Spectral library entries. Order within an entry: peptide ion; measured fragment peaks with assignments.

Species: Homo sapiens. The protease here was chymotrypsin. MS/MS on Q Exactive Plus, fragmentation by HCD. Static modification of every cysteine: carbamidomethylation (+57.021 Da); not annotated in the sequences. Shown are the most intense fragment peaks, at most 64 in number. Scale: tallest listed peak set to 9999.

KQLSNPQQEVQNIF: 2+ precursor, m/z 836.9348
```text
> 101.071=2885 immonium Q
> 120.081=1224 immonium F
> 129.102=4187
> 166.086=1543 y1
> 183.112=1164
> 200.139=7392 internal VQ-CO
> 225.098=1595
> 226.083=2136
> 226.118=2688 internal PQ
> 228.134=7504 internal VQ
> 239.150=1556 b2-H2O
> 240.134=1721 b2-NH3
> 242.149=1243 internal QL
> 243.109=6474 internal QN
> 257.160=1190 b2
> 258.108=1382 internal QE
> 279.170=2920 y2
> 311.171=2236
> 339.166=2844 internal QEV-H2O
> 342.176=3161 internal VQN
> 354.177=3083 internal PQQ
> 356.192=3122 internal QNI
> 357.174=1955 internal QEV
> 370.245=3733 b3
> 457.276=2438 b4
> 462.748=1512 b8++
> 483.218=3701 internal PQQE
> 503.262=1774 y4-H2O
> 518.758=1758 b9-NH3++
> 521.275=1119 y4
> 527.268=5810 b9++
> 536.282=3073
> 537.272=1126
> 553.311=1165 b5-H2O
> 554.292=7353 b5-NH3
> 562.805=1257
> 571.319=8373 b5
> 576.803=3462 b10++
> 582.290=2968 internal PQQEV
> 584.302=1400
> 632.321=1322 b11-NH3++
> 640.339=1843
> 640.834=3042 b11++
> 689.344=2920 b12-NH3++
> 696.338=1252
> 697.853=4641 b12++
> 710.345=2773 internal PQQEVQ
> 745.884=1689 b13-NH3++
> 754.395=5200 b13++
> 796.426=4387 b7
> 807.361=1748
> 824.389=3847
> 924.489=4113 b8
> 937.473=3076
> 938.462=1440
> 1025.509=1131
> 1036.502=1193 b9-NH3
> 1053.530=6357 b9
> 1102.544=1460 y9
> 1134.586=1214 b10-H2O
> 1135.577=1888 b10-NH3
> 1152.597=9999 b10
> 1280.656=3796 b11
> 1394.704=2878 b12
```
Confidence in the match: confident, 99%

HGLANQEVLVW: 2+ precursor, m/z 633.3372
```text
> 101.071=1121 immonium Q
> 102.055=1520 immonium E
> 110.071=1737 immonium H
> 120.081=2856
> 129.102=2444
> 131.118=493
> 133.043=1982
> 136.075=2372
> 146.060=842
> 159.091=1723 immonium W
> 165.054=1262
> 166.086=1827
> 173.128=503
> 182.081=2381
> 185.165=1102 internal VL-CO
> 188.070=9999
> 200.139=687
> 205.097=6655 y1
> 211.144=517
> 213.159=898 internal VL
> 227.101=715
> 229.154=700
> 231.113=782
> 240.134=851
> 242.150=1289 internal GLA
> 253.118=997
> 276.133=1731
> 277.116=1226
> 294.144=536
> 304.165=2790 y2
> 311.158=971 b6++
> 340.187=755
> 342.129=1087
> 367.166=1011 b7-NH3++
> 375.680=4907 b7++
> 379.208=809 b4
> 425.164=965
> 425.214=1712 b8++
> 443.176=732
> 453.747=787
> 469.778=574
> 493.249=751 b5
> 588.310=717
> 610.405=520
> 611.328=505
> 621.308=1699 b6
> 645.021=618
> 645.356=942 y5
> 683.048=564
> 724.903=704
> 750.351=6659 b7
> 771.407=1238
> 784.079=513
> 821.421=897 a8
> 832.395=587 b8-NH3
> 849.419=8642 b8
> 934.500=1060
> 938.551=759
> 945.479=619 b9-NH3
> 962.503=6855 b9
> 1034.642=557
> 1061.573=2042 b10
> 1062.632=2438
> 1063.651=1114
```
Confidence in the match: confident, 99%

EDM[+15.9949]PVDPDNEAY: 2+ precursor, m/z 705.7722
```text
> 102.055=4860 a1
> 136.075=5458 immonium Y
> 148.609=1421
> 165.055=4448
> 169.132=3235
> 182.081=9740 y1
> 226.080=1553 internal NE-H2O
> 244.093=3056 internal NE
> 245.076=1831 b2
> 253.118=5756 y2
> 310.104=1769
> 312.123=1603
> 312.153=9340 internal PVD
> 327.130=3811 internal PDN
> 328.115=1666 b3-CH4SO
> 374.100=9291 b3-H2O
> 392.112=9999 b3
> 428.180=2146
> 442.155=1617 internal DPDN
> 456.171=7480 internal PDNE
> 527.203=1970
> 542.223=2973
> 570.217=4001 b5-H2O
> 571.197=4152
> 588.231=3676 b5
> 604.923=1979
> 642.240=1792
> 703.252=4328 b6
> 708.281=4013 y6
> 767.320=2164
```
Confidence in the match: confident, 99%

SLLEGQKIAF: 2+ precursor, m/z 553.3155
```text
> 101.071=282 immonium Q
> 104.053=1024
> 110.071=704
> 120.081=3496 immonium F
> 129.102=3547
> 136.075=424
> 157.133=466 internal IA-CO
> 158.100=933
> 166.086=4389 y1
> 173.128=9999 a2
> 182.081=259
> 185.128=341 internal IA
> 186.086=457 internal GQ
> 188.070=729
> 199.180=464 internal LL-CO
> 201.123=6489 b2
> 203.121=2649
> 205.096=348
> 215.139=1489 internal LE-CO
> 223.107=365
> 227.175=277 internal LL
> 231.115=533
> 237.122=1609 y2
> 240.134=500
> 243.133=1661 internal LE
> 257.160=291 internal QK
> 269.185=460
> 297.119=349 internal EGQ-H2O
> 297.155=319
> 313.223=269 internal KIA
> 314.179=534 internal GQK
> 314.211=1120
> 315.129=596 internal EGQ
> 409.255=339
> 425.209=398
> 427.266=1387 internal GQKI
> 428.215=485 internal LEGQ
> 443.222=540 internal EGQK
> 453.206=356
> 478.301=850 y4
> 498.303=1046
> 535.284=319
> 538.297=1080
> 540.236=525
> 556.307=1921
> 609.335=350
> 610.325=322
> 627.344=1141
> 628.336=729
> 651.383=437
> 652.376=280
> 663.381=2232 y6
> 669.393=1216
> 671.277=291
> 740.427=1161
> 756.423=716 b7
> 774.414=606 y7-H2O
> 792.422=1523 y7
> 827.454=270
> 851.497=396 b8-H2O
> 869.508=1058 b8
> 875.365=581
> 905.506=1284 y8
> 940.542=637 b9
```
Confidence in the match: confident, 99%